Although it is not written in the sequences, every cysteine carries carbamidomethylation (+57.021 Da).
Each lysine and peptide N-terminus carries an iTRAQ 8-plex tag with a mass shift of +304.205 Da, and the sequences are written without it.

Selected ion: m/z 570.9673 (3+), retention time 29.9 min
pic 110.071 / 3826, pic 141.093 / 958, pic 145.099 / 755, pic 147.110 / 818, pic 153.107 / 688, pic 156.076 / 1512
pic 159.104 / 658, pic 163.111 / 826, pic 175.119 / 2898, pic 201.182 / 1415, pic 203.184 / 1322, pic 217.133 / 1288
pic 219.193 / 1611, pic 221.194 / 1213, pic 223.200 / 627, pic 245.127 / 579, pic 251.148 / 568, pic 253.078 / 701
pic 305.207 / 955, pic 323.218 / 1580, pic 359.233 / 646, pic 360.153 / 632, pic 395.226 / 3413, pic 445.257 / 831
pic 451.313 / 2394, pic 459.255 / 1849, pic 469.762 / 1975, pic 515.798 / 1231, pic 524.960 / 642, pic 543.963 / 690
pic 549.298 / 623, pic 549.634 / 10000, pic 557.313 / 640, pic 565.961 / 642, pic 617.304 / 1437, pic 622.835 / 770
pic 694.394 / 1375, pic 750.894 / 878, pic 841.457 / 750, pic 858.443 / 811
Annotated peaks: 175.12: y1, 395.23: b4²⁺, 459.26: b5²⁺, 515.80: b6²⁺, 549.63: prec-CH4SO³⁺, 617.30: y5-CH4SO
Best candidate: RVNDQLMM(+15.99)VER
Match confidence: about even
Alternative assignments: RVNDQLM(+15.99)MVER (about even)
Precursor neutral mass: 1709.880 Da

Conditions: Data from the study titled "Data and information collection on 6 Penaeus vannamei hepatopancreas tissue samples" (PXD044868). Organism: Penaeus vannamei. Conditions of this sample: material: hepatopancreas; treatment: white spot syndrome virus infection; time: 12 h post infection. Peptides were generated by digestion with trypsin. Which instrument? Q Exactive HF.